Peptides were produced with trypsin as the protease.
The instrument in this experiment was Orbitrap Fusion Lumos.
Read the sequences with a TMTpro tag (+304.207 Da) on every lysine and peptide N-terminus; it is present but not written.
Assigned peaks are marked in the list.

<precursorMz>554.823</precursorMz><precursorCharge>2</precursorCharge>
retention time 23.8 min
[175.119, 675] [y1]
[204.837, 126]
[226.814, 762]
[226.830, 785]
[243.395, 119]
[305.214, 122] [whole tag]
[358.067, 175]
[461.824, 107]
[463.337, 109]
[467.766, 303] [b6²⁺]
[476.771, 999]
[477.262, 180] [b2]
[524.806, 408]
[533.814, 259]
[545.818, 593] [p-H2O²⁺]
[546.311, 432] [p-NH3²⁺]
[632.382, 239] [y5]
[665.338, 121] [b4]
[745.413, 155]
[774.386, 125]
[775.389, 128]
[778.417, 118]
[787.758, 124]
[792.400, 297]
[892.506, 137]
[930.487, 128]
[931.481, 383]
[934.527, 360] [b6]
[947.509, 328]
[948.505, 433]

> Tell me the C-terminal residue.
R = arginine.

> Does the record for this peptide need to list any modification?
No modifications to list.

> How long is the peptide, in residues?
It contains 7 residues.

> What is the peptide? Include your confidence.
1. GDTSIRR - good